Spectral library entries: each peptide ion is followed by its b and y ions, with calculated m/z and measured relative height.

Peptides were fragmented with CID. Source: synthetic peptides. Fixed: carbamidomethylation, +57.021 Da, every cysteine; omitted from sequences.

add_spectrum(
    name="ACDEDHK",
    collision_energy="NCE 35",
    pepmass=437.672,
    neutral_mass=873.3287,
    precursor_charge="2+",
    mzs=[643.268, 402.153, 399.199, 232.075, 591.172, 284.172, 347.102, 476.145, 528.241, 364.619, 728.230, 322.138, 147.113, 803.299],
    intensities=[100, 62, 54, 30, 24, 20, 18, 18, 18, 15, 13, 11, 7, 5],
    assignment=["y5", "y6^2", "y3", "b2", "b5", "y2", "b3", "b4", "y4", "b6^2", "b6", "y5^2", "y1", "y6"]
)

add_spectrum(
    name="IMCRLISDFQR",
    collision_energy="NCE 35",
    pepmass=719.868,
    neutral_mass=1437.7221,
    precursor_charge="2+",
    mzs=[989.491, 450.246, 878.473, 652.305, 674.348, 787.432, 1264.618, 765.389, 561.264, 1136.559, 565.273, 874.464, 597.806, 663.326, 517.791, 405.162, 495.249, 568.783],
    intensities=[100, 83, 14, 13, 13, 10, 10, 8, 6, 5, 4, 4, 3, 3, 2, 1, 1, 1],
    assignment=["b8", "y3", "y7", "y5", "b5", "b6", "b10", "y6", "b4", "b9", "y4", "b7", "y9^2", "y10^2", "y8^2", "b3", "b8^2", "b9^2"]
)

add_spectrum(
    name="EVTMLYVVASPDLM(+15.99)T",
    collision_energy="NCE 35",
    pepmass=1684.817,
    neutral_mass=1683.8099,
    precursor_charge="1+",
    mzs=[1093.560, 1565.759, 1006.528, 1418.724, 849.402, 935.491, 679.297, 836.422, 592.265, 750.334, 948.471, 1111.534, 1224.618, 1456.706, 737.354, 574.291, 1305.640, 1355.659, 1190.613],
    intensities=[100, 67, 52, 34, 32, 32, 31, 18, 17, 17, 12, 11, 5, 5, 4, 2, 2, 2, 1],
    assignment=["b10", "b14", "b9", "b13", "y8", "b8", "y6", "b7", "y5", "y7", "y9", "y10", "y11", "y13", "b6", "b5", "b12", "y12", "b11"]
)

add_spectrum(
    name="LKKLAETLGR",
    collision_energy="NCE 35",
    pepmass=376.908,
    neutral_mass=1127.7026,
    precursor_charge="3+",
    mzs=[444.269, 508.317, 446.272, 232.140, 345.224, 342.226, 370.281, 449.292, 242.186, 392.750, 575.315, 223.640, 483.365, 554.402, 759.436, 173.116, 277.705, 646.352, 683.445, 175.119, 784.493],
    intensities=[100, 100, 80, 67, 60, 23, 17, 17, 13, 13, 13, 10, 10, 10, 10, 7, 7, 7, 7, 3, 3],
    assignment=["y8^2", "y9^2", "y4", "y2", "y3", "b6^2", "b3", "b8^2", "b2", "b7^2", "y5", "y4^2", "b4", "b5", "y7", "y3^2", "b5^2", "y6", "b6", "y1", "b7"]
)

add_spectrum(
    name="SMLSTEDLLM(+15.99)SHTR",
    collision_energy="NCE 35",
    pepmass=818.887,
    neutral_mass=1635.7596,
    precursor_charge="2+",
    mzs=[709.851, 500.258, 647.293, 873.461, 988.488, 760.377, 653.309, 1117.531, 1305.610, 1218.578, 764.313, 413.226, 1361.608, 276.167, 609.793, 1137.517, 332.164, 775.371, 877.397, 990.481, 1418.694, 1462.655, 559.269, 649.286, 419.196, 1224.549],
    intensities=[100, 88, 88, 75, 75, 71, 58, 54, 50, 46, 29, 21, 21, 17, 17, 17, 12, 12, 12, 12, 12, 12, 8, 8, 4, 4],
    assignment=["y12^2", "y4", "y5", "y7", "y8", "y6", "y11^2", "y9", "y11", "y10", "b7", "y3", "b12", "y2", "y10^2", "b10", "b3", "y13^2", "b8", "b9", "y12", "b13", "y9^2", "b6", "b4", "b11"]
)

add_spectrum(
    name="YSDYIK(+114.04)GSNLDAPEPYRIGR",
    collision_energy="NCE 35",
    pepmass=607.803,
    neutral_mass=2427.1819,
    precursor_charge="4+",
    mzs=[587.304, 529.791, 726.703, 596.311, 634.006, 772.894, 494.272, 643.846, 755.713, 642.277, 700.868, 688.360, 721.333, 628.301, 501.326, 529.193, 571.759, 366.130, 685.815, 381.224, 515.599, 744.384, 761.442, 884.415, 251.103, 496.592, 514.738, 695.329, 664.389, 329.851, 391.872, 442.711, 467.581, 752.031, 353.530, 429.567, 445.746, 471.222, 769.860, 834.381, 893.963, 941.436, 987.537, 1028.468, 345.224, 890.484, 950.505],
    intensities=[100, 71, 59, 54, 40, 40, 38, 31, 30, 27, 23, 22, 21, 17, 13, 12, 12, 9, 9, 8, 7, 7, 7, 7, 6, 6, 6, 5, 4, 3, 3, 3, 3, 3, 2, 2, 2, 2, 2, 2, 2, 2, 2, 2, 1, 1, 1],
    assignment=["y10^2", "y9^2", "y18^3", "y15^3", "y16^3", "y14^2", "y8^2", "y11^2", "y19^3", "b5", "y12^2", "y17^3", "b12^2", "b10^2", "y4", "b4", "b9^2", "b3", "b11^2", "y6^2", "y14^3", "y13^2", "y6", "b6", "b2", "y13^3", "b8^2", "b17^3", "y5", "y8^3", "y10^3", "b6^2", "y12^3", "b19^3", "y9^3", "y11^3", "y7^2", "b7^2", "b13^2", "b14^2", "y15^2", "b7", "y8", "b8", "y3", "y7", "y16^2"]
)

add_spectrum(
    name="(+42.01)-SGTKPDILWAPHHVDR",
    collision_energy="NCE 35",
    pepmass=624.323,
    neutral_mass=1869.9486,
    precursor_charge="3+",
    mzs=[760.385, 728.378, 848.926, 380.696, 526.273, 854.462, 831.422, 509.254, 332.170, 741.378, 792.426, 1017.501, 663.332, 416.214, 389.214, 520.774, 1111.578, 556.293, 565.796, 673.349, 791.412, 871.460, 263.640, 288.119, 290.146, 604.819, 679.852, 842.950, 1040.541, 427.735, 628.294, 1130.585],
    intensities=[100, 78, 43, 41, 36, 29, 26, 18, 14, 13, 13, 13, 12, 10, 9, 9, 8, 4, 4, 4, 4, 4, 3, 3, 3, 3, 3, 3, 3, 2, 2, 2],
    assignment=["y6", "y12^2", "b15^2", "y6^2", "y4", "b8", "y7", "y8^2", "y5^2", "b7", "y13^2", "y8", "y5", "b4", "y3", "b9^2", "b10", "b10^2", "y9^2", "b12^2", "b14^2", "y15^2", "y4^2", "b3", "y2", "b11^2", "y11^2", "y14^2", "b9", "b8^2", "b6", "y9"]
)

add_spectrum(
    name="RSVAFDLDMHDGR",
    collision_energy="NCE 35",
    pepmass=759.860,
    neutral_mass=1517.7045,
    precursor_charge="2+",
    mzs=[615.267, 904.452, 676.341, 1287.579, 843.378, 588.759, 730.294, 232.140, 644.293, 553.240, 672.804, 484.226, 586.779, 1362.611, 414.246, 452.730, 518.250, 561.314, 681.809, 958.405, 1035.493, 1344.600, 395.216, 789.425, 244.140, 343.209, 347.167, 638.293, 1105.473, 1172.552, 1176.510, 1275.579, 338.674],
    intensities=[100, 96, 73, 53, 51, 27, 27, 24, 22, 14, 14, 12, 12, 10, 8, 8, 8, 8, 8, 8, 8, 8, 6, 6, 4, 4, 4, 4, 4, 4, 4, 4, 2],
    assignment=["y5", "b8", "b6", "b11", "y7", "y10^2", "y6", "y2", "b11^2", "y9^2", "b12^2", "y4", "b10^2", "y12", "b4", "b8^2", "b9^2", "b5", "y12^2", "y8", "b9", "b12", "b7^2", "b7", "b2", "b3", "y3", "y11^2", "y9", "b10", "y10", "y11", "b6^2"]
)

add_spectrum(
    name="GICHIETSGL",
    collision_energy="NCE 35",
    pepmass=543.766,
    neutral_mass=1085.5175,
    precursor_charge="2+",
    mzs=[710.329, 898.409, 811.377, 478.219, 377.203, 955.430, 189.123, 276.155, 581.286, 506.246, 916.419, 449.708, 515.255, 378.698, 468.202, 619.330, 458.713, 756.389, 331.143, 171.113, 406.192, 355.668],
    intensities=[100, 65, 62, 57, 45, 42, 28, 23, 22, 21, 20, 11, 9, 8, 8, 7, 5, 5, 4, 3, 2, 1],
    assignment=["b6", "b8", "b7", "b9^2", "y4", "b9", "y2", "y3", "b5", "y5", "y8", "b8^2", "y9^2", "y7^2", "b4", "y6", "y8^2", "y7", "b3", "b2", "b7^2", "b6^2"]
)

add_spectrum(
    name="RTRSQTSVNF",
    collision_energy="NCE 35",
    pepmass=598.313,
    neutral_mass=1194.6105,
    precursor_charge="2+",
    mzs=[515.773, 567.277, 458.752, 280.129, 409.217, 365.701, 782.368, 414.257, 1039.517, 501.289, 379.198, 695.336, 916.496, 938.469],
    intensities=[100, 13, 9, 6, 6, 5, 5, 4, 4, 3, 1, 1, 1, 1],
    assignment=["b9^2", "y5", "b8^2", "y2", "b7^2", "b6^2", "y7", "b3", "y9", "b4", "y3", "y6", "b8", "y8"]
)